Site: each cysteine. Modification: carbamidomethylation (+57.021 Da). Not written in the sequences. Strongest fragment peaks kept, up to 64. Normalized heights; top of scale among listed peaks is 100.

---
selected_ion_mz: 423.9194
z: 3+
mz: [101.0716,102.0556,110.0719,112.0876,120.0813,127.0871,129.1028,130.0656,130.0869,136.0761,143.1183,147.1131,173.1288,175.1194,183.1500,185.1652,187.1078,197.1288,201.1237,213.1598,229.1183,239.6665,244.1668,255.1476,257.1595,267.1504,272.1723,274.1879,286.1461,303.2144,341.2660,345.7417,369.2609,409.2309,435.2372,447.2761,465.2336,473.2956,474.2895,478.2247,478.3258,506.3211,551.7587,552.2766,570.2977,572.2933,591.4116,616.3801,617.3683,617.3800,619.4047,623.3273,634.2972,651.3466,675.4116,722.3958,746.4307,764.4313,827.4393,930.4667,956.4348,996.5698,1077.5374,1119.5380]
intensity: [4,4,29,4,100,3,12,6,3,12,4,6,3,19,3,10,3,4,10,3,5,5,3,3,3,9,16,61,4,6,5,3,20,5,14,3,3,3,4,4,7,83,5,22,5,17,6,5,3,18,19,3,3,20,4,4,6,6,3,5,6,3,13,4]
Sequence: RLVHLVYDVR
P(correct): 99%
Modified residues: none
Formula: C58H96N18O14
Calculated monoisotopic mass: 1268.7353 Da
Intensity explained: 49%
Bonds covered: 6 of 9
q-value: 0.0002
Protein's organism: Enterobacter cloacae
Residues the ladder does not order: R1-V3, Y7-D8
Labelled peaks: {"110.0719": "Imm-H", "112.0876": "Imm-R-17", "127.0871": "b2-17^2", "136.0761": "Imm-Y", "175.1194": "y1", "185.1652": "internal-LV-28", "213.1598": "internal-LV", "257.1595": "y2-17", "274.1879": "y2", "341.2660": "a3", "369.2609": "b3", "478.3258": "a4", "506.3211": "b4", "552.2766": "y4", "591.4116": "a5", "619.4047": "b5", "651.3466": "y5", "764.4313": "y6", "996.5698": "b8"}

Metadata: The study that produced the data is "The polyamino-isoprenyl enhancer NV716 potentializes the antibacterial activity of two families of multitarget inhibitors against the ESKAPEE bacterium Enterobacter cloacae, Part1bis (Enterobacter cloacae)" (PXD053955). Origin (species): Enterobacter cloacae. Sample details: strain: ATCC 23355; material: cell lysate; extract: streptavidin enrichment of click-labelled proteins. Proteins were proteolysed with trypsin. Mass spectrometer used: Q Exactive Plus. Fragments with a clear isotope pattern were recalculated as singly charged ions.